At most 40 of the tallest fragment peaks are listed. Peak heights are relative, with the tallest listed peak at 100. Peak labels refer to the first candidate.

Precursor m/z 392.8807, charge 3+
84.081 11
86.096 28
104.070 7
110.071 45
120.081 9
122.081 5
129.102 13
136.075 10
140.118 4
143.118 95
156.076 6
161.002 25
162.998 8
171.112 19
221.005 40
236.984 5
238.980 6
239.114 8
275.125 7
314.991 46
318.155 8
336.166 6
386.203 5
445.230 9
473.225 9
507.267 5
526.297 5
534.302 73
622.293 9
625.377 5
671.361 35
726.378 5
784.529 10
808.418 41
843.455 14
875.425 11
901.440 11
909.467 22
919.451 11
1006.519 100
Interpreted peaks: 534.302: y4 | 671.361: y5 | 808.418: y6 | 909.467: y7 | 1006.519: y8 | 171.112: b2 | 143.118: a2 | 239.114: int(TH) | 275.125: int(HH) | 318.155: int(PTH-H2O) | 336.166: int(PTH) | 473.225: int(PTHH) | 726.378: int(PTHHPR) | 86.096: imm(L/I) | 110.071: imm(H) | 136.075: imm(Y)
Match: GIPTHHPRVY 99%
Modifications: none; Chemical formula: C54H81N17O13; Theoretical neutral mass: 1175.6200 Da; Matched intensity: 65%; Backbone bonds with an ion: 5 of 9; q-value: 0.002; Measured neutral mass: 1175.620 Da; Stretches of unproven order: G1-I2, P7-Y10

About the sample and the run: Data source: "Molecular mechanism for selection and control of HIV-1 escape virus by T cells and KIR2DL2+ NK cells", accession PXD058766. Species in the dataset: Homo sapiens and Human immunodeficiency virus 1. Conditions of this sample: strain: CD4.221-C*12:02; material: B lymphoblastoid cells; treatment: HIV-1 NL4-3 infection; genotype: virus wild type; time: 3 days post infection; extract: HLA class I peptides (W6/32 immunoprecipitation); fraction: odd fraction pool. Keep in mind that nobody digested this sample with a protease before measuring it. Instrument for these spectra: Q Exactive HF.